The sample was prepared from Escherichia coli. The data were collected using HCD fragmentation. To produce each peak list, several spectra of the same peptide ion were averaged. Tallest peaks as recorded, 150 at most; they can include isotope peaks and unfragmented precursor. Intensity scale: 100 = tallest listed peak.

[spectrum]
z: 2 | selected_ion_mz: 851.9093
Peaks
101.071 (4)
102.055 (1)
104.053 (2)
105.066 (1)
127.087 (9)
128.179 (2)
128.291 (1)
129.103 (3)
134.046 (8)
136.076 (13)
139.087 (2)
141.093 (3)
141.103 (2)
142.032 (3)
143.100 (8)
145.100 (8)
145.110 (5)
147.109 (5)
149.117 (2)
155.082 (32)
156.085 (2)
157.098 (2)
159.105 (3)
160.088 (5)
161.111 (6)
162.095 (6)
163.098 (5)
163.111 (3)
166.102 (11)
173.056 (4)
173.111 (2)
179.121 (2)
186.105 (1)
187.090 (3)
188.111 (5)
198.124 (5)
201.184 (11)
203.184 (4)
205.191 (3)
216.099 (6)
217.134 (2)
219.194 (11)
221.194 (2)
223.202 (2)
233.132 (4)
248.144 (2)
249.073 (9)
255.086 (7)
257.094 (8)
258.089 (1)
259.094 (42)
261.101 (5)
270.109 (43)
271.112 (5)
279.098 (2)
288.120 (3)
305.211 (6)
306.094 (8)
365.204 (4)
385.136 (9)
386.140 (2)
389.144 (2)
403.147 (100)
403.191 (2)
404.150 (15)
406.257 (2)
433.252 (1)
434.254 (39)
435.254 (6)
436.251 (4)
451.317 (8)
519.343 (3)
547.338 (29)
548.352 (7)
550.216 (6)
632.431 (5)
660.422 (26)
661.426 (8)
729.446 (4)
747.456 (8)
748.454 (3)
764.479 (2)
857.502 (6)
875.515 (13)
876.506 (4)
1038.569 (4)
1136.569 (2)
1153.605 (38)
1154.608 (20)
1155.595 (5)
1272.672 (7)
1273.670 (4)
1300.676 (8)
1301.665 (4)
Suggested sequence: [iTRAQ8plex]-ELLSQYDFPGDD
Match probability: 0.99
Other contenders: none close
PTMs: an iTRAQ 8-plex tag on the N-terminus
Theoretical neutral mass: 1701.8041 Da
Share of listed intensity explained: 69%
Backbone bonds with an ion: 11 of 11
Fragment ions: y4 403.15 | int(PGD) 270.11 | b1 434.25 | b7 1153.61 | int(PG) 155.08 | b2 547.34 | b3 660.42 | b7 M+1 1154.61 | y4 M+1 404.15 | Imm-Y 136.08 | b5 875.52 | y4-H2O 385.14 | y2 249.07 | int(PG-CO) 127.09 | b8 1300.68 | y3 306.09 | b4 747.46 | y1 134.05 | b3 M+1 661.43 | a8 1272.67 | int(SQ) 216.10 | y5 550.22 | intact tag 305.21 | b1 M+1 435.25 | b5-H2O 857.50 | b7 M+2 1155.60 | a3 632.43 | int(PGD) M+1 271.11 | b4-H2O 729.45 | b5 M+1 876.51 | b8 M+1 1301.67 | int(GD) 173.06 | b6 1038.57 | a8 M+1 1273.67 | Imm-Q 101.07 | a2 519.34 | b4 M+1 748.45 | a1 406.26 | y4-H2O M+1 386.14 | int(YD) 279.10 | int(PG) M+1 156.09 | b7-NH3 1136.57 | Imm-E 102.06